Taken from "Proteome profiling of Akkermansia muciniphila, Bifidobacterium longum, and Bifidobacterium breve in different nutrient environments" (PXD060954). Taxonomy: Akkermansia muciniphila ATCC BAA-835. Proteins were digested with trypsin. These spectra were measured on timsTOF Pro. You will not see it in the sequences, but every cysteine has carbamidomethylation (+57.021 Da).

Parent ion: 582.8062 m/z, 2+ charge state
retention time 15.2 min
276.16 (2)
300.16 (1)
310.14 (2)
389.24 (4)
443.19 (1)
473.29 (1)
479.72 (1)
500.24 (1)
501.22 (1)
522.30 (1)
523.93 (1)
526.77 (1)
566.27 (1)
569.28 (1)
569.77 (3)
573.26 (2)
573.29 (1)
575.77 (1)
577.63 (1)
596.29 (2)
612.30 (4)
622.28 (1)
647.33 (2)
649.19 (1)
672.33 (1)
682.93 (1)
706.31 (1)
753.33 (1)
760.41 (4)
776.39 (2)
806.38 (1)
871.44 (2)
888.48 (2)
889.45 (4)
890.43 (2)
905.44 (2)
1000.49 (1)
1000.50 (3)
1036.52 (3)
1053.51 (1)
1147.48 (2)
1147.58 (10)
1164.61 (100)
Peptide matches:
- KFELEELEK (very likely)
Modifications: none | Molecular formula: C53H85N11O18 | Theoretical neutral mass: 1163.6074 Da | Mass error: -8.2 ppm | Bond coverage: 5 of 8 | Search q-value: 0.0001 | Source protein: Integrase family protein (Amuc_1378, B2UKS9) | Organism: Akkermansia muciniphila | Residues whose order the peaks leave open: F2-E3, L4-E5, E8-K9
What each peak is: 276.16 y2, 389.24 y3, 647.33 b5, 760.41 y6, 776.39 b6, 871.44 b7-18, 889.45 b7, 1000.50 b8-18, 1036.52 y8, 1164.61 p